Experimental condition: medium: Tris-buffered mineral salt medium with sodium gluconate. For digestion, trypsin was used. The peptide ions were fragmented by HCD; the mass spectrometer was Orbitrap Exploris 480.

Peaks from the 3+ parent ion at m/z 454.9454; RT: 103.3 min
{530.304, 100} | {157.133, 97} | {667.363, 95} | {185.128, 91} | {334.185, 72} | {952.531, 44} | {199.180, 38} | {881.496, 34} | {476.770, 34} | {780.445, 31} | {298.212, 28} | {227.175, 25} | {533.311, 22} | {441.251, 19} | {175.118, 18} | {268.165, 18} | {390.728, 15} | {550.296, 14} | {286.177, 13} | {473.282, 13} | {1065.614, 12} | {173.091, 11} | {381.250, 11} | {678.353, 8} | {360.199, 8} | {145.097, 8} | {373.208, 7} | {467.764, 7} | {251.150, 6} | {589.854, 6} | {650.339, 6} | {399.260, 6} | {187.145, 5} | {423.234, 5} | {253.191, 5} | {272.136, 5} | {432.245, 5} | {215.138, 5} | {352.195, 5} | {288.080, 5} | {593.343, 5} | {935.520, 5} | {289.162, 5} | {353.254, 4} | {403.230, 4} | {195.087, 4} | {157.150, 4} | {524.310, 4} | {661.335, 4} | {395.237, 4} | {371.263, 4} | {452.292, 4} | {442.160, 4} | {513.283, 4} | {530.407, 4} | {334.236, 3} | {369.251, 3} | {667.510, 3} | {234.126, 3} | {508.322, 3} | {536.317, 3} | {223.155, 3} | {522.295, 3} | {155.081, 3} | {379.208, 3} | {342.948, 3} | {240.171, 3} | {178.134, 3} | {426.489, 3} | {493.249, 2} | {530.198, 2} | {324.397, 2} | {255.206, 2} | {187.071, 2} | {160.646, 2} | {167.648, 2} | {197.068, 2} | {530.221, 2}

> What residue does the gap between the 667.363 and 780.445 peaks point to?
A residue mass of 113.084, that of leucine or isoleucine (L/I), matches the observed gap of 113.082.

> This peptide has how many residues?
13 residues in total.

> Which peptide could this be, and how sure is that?
LALLATLHGLANR, 99%

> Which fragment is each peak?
[(145.097, "int. AT-CO"), (155.081, "int. AT-H2O"), (157.133, "a2+"), (173.091, "int. AT"), (175.118, "y1+"), (185.128, "b2+"), (187.145, "int. TL-CO"), (195.087, "int. HG"), (199.180, "int. LL-CO"), (215.138, "int. TL"), (223.155, "int. LH-CO"), (227.175, "int. LL"), (251.150, "int. LH"), (268.165, "int. LAT-H2O"), (272.136, "y2-NH3+"), (286.177, "int. LAT"), (289.162, "y2+"), (298.212, "b3+"), (334.185, "y6++"), (352.195, "int. TLH"), (360.199, "y3+"), (369.251, "int. ALLA"), (379.208, "int. HGLA"), (390.728, "y7++"), (399.260, "int. LLAT"), (423.234, "int. ATLH"), (432.245, "y8-H2O++"), (441.251, "y8++"), (467.764, "y9-H2O++"), (473.282, "y4+"), (476.770, "y9++"), (513.283, "y5-NH3+"), (524.310, "y10-H2O++"), (530.304, "y5+"), (533.311, "y10++"), (589.854, "y11++"), (650.339, "y6-NH3+"), (667.363, "y6+"), (780.445, "y7+"), (881.496, "y8+"), (952.531, "y9+"), (1065.614, "y10+")]